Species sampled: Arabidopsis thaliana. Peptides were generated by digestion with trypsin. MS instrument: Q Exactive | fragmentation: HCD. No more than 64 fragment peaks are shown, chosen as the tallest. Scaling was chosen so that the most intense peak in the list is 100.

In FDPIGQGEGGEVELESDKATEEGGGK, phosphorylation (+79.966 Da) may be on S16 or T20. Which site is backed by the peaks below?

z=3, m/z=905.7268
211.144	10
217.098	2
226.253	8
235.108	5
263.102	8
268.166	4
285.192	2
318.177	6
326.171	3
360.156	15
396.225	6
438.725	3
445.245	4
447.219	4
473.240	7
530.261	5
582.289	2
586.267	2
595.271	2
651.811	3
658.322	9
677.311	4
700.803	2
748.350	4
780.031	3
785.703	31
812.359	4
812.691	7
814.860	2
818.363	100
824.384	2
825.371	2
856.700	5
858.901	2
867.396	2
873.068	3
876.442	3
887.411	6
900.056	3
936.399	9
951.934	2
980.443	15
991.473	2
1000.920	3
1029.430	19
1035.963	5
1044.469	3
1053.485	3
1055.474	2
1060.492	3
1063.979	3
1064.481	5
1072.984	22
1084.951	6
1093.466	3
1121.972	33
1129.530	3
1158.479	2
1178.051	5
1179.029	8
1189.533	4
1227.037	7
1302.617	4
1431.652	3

The signal assigned to y9 2+ at 438.725, y7 at 677.311 and y8 at 748.350 is compatible with S16 and not with T20. Site assignment: S16 (FDPIGQGEGGEVELES[+79.9663]DKATEEGGGK).

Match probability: 99%
Matched peaks:
318.177 y4
447.219 y5
677.311 y7
748.350 y8
876.442 y9
438.725 y9 2+
991.473 y10
1158.479 y11
700.803 y13 2+
814.860 y15 2+
936.399 y18 2+
1000.920 y19 2+
1029.430 y20 2+
1093.466 y21 2+
1121.972 y22 2+
1227.037 y24 2+
818.363 y24 3+
856.700 y25 3+
263.102 b2
360.156 b3
473.240 b4
530.261 b5
658.322 b6
1060.492 y11-H3PO4
1189.533 y12-H3PO4
595.271 y12-H3PO4 2+
1302.617 y13-H3PO4
651.811 y13-H3PO4 2+
1431.652 y14-H3PO4
858.901 y17-H3PO4 2+
887.411 y18-H3PO4 2+
951.934 y19-H3PO4 2+
980.443 y20-H3PO4 2+
1044.469 y21-H3PO4 2+
1084.951 y21-NH3 2+
1072.984 y22-H3PO4 2+
1129.530 y23-H3PO4 2+
1178.051 y24-H3PO4 2+
1179.029 b23-H3PO4 2+
235.108 a2
445.245 a4
873.068 precursor-H3PO4 3+
900.056 precursor-NH3 3+
211.144 int PI
268.166 int PIG
326.171 int DPI
396.225 int PIGQ
582.289 int PIGQGE